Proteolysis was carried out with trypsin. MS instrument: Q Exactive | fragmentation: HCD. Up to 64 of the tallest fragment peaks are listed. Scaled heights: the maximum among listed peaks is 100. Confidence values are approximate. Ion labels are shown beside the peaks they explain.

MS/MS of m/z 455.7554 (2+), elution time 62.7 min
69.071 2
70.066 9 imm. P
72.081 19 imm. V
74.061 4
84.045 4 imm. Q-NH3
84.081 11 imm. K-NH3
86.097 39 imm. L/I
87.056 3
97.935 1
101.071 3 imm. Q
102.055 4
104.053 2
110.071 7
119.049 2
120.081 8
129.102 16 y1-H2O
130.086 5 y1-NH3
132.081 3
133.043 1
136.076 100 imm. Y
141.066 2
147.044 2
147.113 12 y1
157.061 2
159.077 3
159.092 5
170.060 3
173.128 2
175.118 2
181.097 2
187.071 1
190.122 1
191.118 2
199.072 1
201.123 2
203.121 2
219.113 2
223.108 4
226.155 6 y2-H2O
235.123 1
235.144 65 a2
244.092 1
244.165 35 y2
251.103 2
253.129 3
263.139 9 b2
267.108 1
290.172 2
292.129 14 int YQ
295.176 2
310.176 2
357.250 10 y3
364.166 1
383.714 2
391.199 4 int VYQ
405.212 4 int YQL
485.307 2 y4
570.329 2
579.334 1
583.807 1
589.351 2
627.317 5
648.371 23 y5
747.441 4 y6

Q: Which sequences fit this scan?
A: YVYQLPK
Reliability: almost certain, 99%
Alternative assignments: none found

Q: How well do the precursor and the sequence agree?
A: Error +0.3 ppm vs. calculated m/z 455.7553.

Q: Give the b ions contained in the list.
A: b2.

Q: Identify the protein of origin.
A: Cadherin domain-containing protein (NEMVEDRAFT_v1g207195, A7S5P0), residues 146 to 152 (not unique: other genes encoding it, 18).

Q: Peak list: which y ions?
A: y1, y2, y3, y4, y5 and y6.